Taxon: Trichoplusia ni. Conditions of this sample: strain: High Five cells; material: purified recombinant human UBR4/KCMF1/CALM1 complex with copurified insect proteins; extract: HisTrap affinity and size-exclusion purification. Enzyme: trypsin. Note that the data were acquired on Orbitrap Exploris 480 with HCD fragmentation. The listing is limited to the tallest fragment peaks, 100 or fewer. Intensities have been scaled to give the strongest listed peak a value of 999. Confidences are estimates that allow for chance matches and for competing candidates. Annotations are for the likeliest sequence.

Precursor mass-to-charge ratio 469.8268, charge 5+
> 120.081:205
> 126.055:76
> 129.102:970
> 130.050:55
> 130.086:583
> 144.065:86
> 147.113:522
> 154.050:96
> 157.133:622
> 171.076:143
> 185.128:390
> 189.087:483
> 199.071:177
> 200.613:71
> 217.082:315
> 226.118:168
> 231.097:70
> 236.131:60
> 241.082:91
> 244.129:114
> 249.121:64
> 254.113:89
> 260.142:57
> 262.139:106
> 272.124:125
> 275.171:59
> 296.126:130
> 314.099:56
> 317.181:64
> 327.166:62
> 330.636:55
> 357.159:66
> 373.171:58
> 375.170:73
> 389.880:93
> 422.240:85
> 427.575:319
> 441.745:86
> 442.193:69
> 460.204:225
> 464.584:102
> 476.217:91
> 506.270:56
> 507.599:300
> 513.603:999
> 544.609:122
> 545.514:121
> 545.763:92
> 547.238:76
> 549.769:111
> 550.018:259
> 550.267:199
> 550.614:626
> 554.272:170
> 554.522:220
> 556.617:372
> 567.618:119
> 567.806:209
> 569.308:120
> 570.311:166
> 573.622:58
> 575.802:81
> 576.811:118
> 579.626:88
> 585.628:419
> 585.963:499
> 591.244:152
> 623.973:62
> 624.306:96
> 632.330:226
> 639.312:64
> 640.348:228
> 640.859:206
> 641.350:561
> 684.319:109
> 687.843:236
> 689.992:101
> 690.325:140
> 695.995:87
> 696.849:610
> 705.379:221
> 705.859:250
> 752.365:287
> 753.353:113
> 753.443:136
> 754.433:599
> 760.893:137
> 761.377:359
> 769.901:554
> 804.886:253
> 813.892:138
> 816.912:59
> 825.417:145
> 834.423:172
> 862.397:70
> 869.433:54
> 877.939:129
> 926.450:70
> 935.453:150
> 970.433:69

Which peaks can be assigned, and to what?
147.113 [y1 +K], 262.139 [y2 +D], 441.745 [y7++], 506.270 [y8++ +E], 389.880 [y9+++ +R], 640.859 [y10++ +I], 427.575 [y10+++], 705.379 [y11++ +E], 769.901 [y12++ +E], 513.603 [y12+++], 834.423 [y13++ +E], 556.617 [y13+++], 877.939 [y14++ +S], 585.628 [y14+++], 935.453 [y15++ +D], 623.973 [y15+++], 695.995 [y17+++ +DT], 260.142 [b2 +MK], 375.170 [b3 +D], 476.217 [b4 +T], 591.244 [b5 +D], 296.126 [b5++], 129.102 [y1-H2O], 130.086 [y1-NH3], 244.129 [y2-H2O], 575.802 [y9-NH3++], 760.893 [y12-H2O++], 825.417 [y13-H2O++], 869.433 [y14-NH3++], 926.450 [y15-H2O++], 357.159 [b3-H2O], 330.636 [b6-H2O++], 460.204 [int. KDTD], 120.081 [imm. F], 585.963 [y14+++ isotope], 624.306 [y15+++ isotope]

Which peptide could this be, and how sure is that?
MKDTDSEEEIREAFRVFDK, 99%

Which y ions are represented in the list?
y1, y2, y7, y8, y9, y10, y11, y12, y13, y14, y15 and y17.